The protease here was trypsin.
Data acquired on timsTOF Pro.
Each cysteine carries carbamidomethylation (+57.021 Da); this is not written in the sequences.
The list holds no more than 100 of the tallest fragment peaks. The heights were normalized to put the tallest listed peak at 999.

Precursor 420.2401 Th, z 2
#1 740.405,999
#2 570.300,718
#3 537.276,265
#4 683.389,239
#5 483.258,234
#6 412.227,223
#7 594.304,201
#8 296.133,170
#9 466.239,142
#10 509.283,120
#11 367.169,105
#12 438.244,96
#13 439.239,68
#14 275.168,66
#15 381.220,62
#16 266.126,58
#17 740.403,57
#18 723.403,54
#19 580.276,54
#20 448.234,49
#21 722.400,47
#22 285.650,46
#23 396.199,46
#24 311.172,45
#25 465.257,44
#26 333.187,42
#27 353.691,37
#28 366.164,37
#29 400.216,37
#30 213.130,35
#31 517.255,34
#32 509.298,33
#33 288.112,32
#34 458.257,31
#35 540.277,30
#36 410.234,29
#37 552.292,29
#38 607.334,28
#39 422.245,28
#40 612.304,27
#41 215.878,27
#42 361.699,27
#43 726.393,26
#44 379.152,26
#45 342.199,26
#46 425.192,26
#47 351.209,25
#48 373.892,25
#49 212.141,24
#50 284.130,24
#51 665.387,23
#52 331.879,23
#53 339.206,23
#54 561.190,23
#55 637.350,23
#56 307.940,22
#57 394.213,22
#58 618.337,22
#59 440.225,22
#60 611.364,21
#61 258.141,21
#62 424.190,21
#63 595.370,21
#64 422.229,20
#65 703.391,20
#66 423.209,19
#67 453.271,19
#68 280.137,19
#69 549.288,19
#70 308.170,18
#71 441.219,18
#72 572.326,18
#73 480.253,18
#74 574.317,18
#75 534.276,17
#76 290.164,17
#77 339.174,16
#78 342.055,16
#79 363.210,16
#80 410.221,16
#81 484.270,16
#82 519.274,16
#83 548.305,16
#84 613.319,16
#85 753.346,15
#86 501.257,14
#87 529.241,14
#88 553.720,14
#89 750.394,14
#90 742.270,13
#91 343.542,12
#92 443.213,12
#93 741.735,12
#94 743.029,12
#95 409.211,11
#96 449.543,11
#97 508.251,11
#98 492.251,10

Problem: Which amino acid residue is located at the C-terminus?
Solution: Residue: lysine (K).

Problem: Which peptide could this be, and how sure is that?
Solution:
- VGLSAHAGK (99%)

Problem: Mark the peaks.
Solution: 258.141: y3-NH3, 266.126: HAG internal, 275.168: y3, 280.137: AHA internal, 285.650: y6(2+), 296.133: SAH internal, 333.187: y7-H2O(2+), 339.206: b4-H2O, 342.199: y7(2+), 361.699: y8-H2O(2+), 367.169: SAHA internal, 410.234: b5-H2O, 412.227: y4, 466.239: y5-NH3, 483.258: y5, 552.292: y6-H2O, 570.300: y6, 618.337: b7-H2O, 683.389: y7, 722.400: y8-H2O, 740.405: y8

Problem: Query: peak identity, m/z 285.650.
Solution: Ion: y6(2+). m/z: 285.650. Corresponds to the last 6 residues (SAHAGK), charge 2+.

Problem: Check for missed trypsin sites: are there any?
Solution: Missed cleavages: none.

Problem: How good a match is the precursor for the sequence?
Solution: m/z calculated: 420.2403. Resulting error: -0.5 ppm.